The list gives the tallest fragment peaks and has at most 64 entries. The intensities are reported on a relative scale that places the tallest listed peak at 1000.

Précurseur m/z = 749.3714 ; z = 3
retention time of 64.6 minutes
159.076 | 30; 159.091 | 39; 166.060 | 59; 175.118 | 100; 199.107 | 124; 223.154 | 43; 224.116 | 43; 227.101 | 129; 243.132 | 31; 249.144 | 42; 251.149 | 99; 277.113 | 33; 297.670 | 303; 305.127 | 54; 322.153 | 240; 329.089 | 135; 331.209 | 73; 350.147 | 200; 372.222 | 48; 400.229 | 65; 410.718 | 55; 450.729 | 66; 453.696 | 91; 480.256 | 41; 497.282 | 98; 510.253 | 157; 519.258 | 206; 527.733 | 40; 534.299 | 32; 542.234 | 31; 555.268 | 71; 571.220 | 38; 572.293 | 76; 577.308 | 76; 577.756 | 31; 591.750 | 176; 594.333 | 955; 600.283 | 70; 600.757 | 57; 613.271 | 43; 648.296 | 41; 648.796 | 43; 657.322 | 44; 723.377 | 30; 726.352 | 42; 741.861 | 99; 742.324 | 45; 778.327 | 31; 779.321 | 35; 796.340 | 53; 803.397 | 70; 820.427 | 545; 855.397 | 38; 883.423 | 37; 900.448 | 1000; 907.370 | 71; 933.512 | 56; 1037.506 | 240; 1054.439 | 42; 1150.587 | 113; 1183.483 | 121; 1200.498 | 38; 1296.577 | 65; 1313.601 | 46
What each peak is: {"y1": 175.118, "y3": 400.229, "y4": 497.282, "y4^2": 249.144, "y5": 594.333, "y5^2": 297.670, "y6": 723.377, "y7": 820.427, "y7^2": 410.718, "y8": 933.512, "b7": 796.340, "b10": 1200.498, "b10^2": 600.757, "b11": 1313.601, "y4-NH3": 480.256, "y5-NH3": 577.308, "y7-NH3": 803.397, "b3-NH3": 329.089, "b5-NH3": 571.220, "b7-H2O": 778.327, "b8-NH3": 907.370, "b8-H2O^2": 453.696, "b9-NH3": 1054.439, "b10-NH3": 1183.483, "b10-H2O^2": 591.750, "b11-H2O^2": 648.296, "int. PE-CO": 199.107, "int. PE": 227.101, "int. LE": 243.132, "int. HQFE": 542.234, "b11-H2O^2 isotope": 648.796}
Proposed sequence: QGC[+57.0215]LEAHQFELLPEPPPQR
Match confidence: 0.99
Could also be: none found
Mods: carbamidomethylation on C3; Molecular formula: C99H152N28O30S; Theoretical neutral mass: 2245.0950 Da; Bond coverage: 9 of 18; Source protein: Glutamate synthase [NADPH] small chain (gltD, A0A0K2GGQ9); Residues: 306-324; Species: Nitrospira moscoviensis; Neutral mass: 2245.092 Da; Stretches of unproven order: Q1-H7, Q8-E10, P17-Q18

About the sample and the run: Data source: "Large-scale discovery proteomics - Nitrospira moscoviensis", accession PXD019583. Sample source (organism): Nitrospira moscoviensis. Proteolysis was carried out with trypsin. Instrument: Q Exactive.